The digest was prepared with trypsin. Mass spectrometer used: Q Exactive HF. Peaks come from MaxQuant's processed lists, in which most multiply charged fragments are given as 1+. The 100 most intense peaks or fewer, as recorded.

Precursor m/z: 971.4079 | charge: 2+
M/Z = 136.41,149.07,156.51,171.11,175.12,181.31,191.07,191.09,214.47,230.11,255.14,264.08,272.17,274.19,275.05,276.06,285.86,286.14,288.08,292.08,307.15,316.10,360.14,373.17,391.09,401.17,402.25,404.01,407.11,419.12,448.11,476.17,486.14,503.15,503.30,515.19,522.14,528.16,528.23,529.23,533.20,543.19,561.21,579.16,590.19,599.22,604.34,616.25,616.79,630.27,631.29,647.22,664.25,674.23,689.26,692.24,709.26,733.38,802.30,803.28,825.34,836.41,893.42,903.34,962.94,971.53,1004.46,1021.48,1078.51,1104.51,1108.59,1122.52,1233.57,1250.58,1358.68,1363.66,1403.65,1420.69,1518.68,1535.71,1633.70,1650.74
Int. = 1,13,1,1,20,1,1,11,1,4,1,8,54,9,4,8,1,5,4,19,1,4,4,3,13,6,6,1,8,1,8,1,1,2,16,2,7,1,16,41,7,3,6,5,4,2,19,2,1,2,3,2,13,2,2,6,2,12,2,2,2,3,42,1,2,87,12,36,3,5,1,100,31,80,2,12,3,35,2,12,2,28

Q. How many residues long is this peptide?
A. Length: 16 residues.

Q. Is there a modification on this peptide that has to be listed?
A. Yes, the following: carbamidomethylation on C2 and carbamidomethylation on C10.

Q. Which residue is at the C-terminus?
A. Arginine (R).

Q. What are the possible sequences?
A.
1. MC[+57.0215]DDGLQTQC[+57.0215]ETTQVR, 0.99

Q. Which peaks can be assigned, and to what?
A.
175.12 → y1
274.19 → y2
402.25 → y3
503.30 → y4
604.34 → y5
733.38 → y6
893.42 → y7
1021.48 → y8
1122.52 → y9
1250.58 → y10
1363.66 → y11
1420.69 → y12
1535.71 → y13
1650.74 → y14
292.08 → b2
407.11 → b3
522.14 → b4
579.16 → b5
692.24 → b6
1004.46 → y8-NH3
1104.51 → y9-H2O
1233.57 → y10-NH3
616.79 → y10-H2O 2+
1518.68 → y13-NH3
674.23 → b6-H2O
903.34 → b8-H2O
264.08 → a2
664.25 → a6
171.11 → GL internal
230.11 → QT internal
276.06 → C[+57.0215]D internal
286.14 → DGL internal
288.08 → DDG internal
391.09 → C[+57.0215]DD internal
401.17 → DDGL internal
448.11 → C[+57.0215]DDG internal